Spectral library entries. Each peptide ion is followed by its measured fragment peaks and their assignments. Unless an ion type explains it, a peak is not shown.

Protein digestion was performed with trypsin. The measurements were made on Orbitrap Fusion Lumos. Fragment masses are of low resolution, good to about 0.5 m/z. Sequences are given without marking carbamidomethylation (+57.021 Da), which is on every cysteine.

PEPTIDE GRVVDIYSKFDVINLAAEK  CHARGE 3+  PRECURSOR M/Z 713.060
[931.4, 9] = b17++
[891.4, 10] = b8 M+1
[890.4, 29] = b8
[863.5, 10] = y15++
[857.4, 11] = y8
[803.4, 50] = b7
[758.4, 29] = y7
[690.8, 22] = b12++
[645.2, 26] = y6
[640.3, 48] = b6
[612.4, 16] = a6
[583.6, 18] = b10++
[531.2, 9] = y5
[528.2, 17] = b5 M+1
[527.3, 64] = b5
[419.2, 7] = y4 M+1
[418.3, 18] = y4
[412.2, 11] = b4
[347.2, 21] = y3
[276.1, 14] = y2
[258.1, 18] = y2-H2O
[214.3, 8] = b2
[147.1, 11] = y1
[136.0, 43] = Imm-Y
[129.1, 100] = y1-H2O
[120.1, 19] = Imm-F
Assignment confidence: firm, 99%

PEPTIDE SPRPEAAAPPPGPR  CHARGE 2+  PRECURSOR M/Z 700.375
[1059.5, 2] = y11
[974.3, 9] = b10
[833.3, 19] = y9
[780.4, 100] = b8
[762.4, 23] = y8
[709.4, 25] = b7
[620.3, 28] = y6 or b6-H2O
[608.3, 28] = y12++
[603.2, 19] = y6-NH3
[567.1, 19] = b5
[409.2, 17] = y4-NH3
[341.3, 36] = b3
[324.2, 32] = b3-NH3
[185.1, 12] = b2
[157.0, 11] = a2 or y1-H2O
Assignment confidence: firm, 99%